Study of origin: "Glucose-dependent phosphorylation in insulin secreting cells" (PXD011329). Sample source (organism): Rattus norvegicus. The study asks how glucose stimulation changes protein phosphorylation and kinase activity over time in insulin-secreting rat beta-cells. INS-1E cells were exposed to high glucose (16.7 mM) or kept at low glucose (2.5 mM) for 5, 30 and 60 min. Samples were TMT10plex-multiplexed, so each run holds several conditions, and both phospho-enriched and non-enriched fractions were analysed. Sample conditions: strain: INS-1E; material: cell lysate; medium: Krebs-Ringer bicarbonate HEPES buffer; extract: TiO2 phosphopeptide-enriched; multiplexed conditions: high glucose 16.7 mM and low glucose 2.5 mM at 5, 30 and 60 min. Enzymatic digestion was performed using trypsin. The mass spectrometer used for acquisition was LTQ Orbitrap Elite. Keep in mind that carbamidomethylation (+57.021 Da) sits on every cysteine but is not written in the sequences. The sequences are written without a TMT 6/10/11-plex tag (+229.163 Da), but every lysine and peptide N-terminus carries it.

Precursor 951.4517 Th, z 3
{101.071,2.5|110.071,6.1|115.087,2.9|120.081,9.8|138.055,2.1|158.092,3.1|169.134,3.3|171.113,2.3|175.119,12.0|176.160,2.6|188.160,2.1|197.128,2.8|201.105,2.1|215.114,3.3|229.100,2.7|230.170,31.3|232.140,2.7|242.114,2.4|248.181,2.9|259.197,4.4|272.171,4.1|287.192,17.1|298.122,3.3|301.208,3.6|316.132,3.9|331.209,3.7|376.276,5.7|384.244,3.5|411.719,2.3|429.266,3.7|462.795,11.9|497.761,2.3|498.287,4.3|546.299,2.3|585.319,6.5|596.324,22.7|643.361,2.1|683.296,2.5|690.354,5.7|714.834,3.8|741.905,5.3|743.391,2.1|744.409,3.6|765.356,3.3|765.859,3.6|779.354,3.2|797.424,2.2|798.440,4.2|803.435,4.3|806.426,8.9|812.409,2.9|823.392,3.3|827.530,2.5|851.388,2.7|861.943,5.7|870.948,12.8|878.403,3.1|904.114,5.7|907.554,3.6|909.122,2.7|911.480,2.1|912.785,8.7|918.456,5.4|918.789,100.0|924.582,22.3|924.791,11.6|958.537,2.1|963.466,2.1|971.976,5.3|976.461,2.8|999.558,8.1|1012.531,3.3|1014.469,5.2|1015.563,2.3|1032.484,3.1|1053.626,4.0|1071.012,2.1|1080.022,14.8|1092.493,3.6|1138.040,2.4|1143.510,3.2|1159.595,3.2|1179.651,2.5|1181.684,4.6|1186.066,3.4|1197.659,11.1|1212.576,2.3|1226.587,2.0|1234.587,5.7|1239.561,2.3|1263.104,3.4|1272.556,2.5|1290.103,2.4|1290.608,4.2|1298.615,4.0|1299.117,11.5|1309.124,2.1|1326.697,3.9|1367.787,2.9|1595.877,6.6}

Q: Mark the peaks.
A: y1 +R 175.119, y2 +G 232.140, y3 +V 331.209, y6 +GAS 546.299, y8 +GS 690.354, y9 +L 803.435, y11 +PV 999.558, y13 +PT 1197.659, y14 +E 1326.697, y15^2+ +R 741.905, y16^2+ +E 806.426, y17^2+ +E 870.948, y19^2+ +SD 971.976, b1 +G 287.192, b2 +P 384.244, b4 +PD 596.324, b5 +F 743.391, y1-NH3 158.092, y2-NH3 215.114, y13-H2O 1179.651, y16-H2O^2+ 797.424, y17-H2O^2+ 861.943, y19-NH3^2+ 963.466, y21-H3PO4^2+ 1080.022, y23-H3PO4^2+ 1186.066, y24-H3PO4^2+ 1234.587, b6-H3PO4 812.409, b8-H3PO4 1014.469, b9-H3PO4 1143.510, b10-H3PO4 1272.556, b11-H3PO4^2+ 714.834, b12-H3PO4^2+ 779.354, b14-H3PO4^2+ 878.403, b16-H3PO4^2+ 976.461, b22-H3PO4^2+ 1212.576, a1 259.197, precursor-H3PO4^3+ 918.789, internal PV-CO 169.134, internal LG 171.113, internal PV 197.128, imm. F 120.081, whole tag 230.170

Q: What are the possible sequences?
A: GPPDFS[Phospho]SDEEREPTPVLGSGASVGR
Confidence: 95%